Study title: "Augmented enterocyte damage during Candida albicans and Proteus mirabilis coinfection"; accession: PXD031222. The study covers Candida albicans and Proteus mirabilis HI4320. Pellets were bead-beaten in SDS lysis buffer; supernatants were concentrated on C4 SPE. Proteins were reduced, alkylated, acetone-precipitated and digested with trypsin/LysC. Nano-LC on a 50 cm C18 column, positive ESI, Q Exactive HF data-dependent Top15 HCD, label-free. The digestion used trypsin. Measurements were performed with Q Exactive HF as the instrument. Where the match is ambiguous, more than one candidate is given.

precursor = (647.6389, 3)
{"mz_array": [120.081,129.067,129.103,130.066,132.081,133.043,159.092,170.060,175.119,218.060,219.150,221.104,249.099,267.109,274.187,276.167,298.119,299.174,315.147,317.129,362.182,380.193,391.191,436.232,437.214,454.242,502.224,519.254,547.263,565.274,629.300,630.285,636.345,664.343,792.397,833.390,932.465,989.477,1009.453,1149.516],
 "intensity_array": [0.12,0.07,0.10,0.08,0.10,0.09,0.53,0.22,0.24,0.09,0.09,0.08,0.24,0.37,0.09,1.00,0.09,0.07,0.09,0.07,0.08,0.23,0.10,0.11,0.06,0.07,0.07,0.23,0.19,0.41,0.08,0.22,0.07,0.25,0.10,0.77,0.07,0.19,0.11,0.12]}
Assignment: EHIGQVQC(cam)GVWQQDTR, 99%
Elemental formula: C81H125N27O27S | Monoisotopic mass: 1939.8959 Da | Matched intensity: 85% | Cleavages seen: 13 of 15 | Source protein: Aspartate--ammonia ligase (asnA, B4F0D5) | Order not shown by the fragments: E1-H2, W11-Q12
Interpreted peaks:
* 133.043 = imm(C(cam))
* 159.092 = imm(W)
* 175.119 = y1
* 218.060 = internal-C(cam)G
* 249.099 = b2-H2O
* 267.109 = b2
* 276.167 = y2
* 299.174 = internal-IGQ
* 315.147 = internal-WQ
* 317.129 = internal-C(cam)GV
* 362.182 = b3-H2O
* 380.193 = b3
* 391.191 = y3
* 436.232 = internal-HIGQ
* 437.214 = b4
* 502.224 = y4-NH3
* 519.254 = y4
* 547.263 = b5-H2O
* 565.274 = b5
* 629.300 = y5-H2O
* 630.285 = y5-NH3
* 636.345 = a6
* 664.343 = b6
* 792.397 = b7
* 833.390 = y6
* 932.465 = y7
* 989.477 = y8
* 1009.453 = b9
* 1149.516 = y9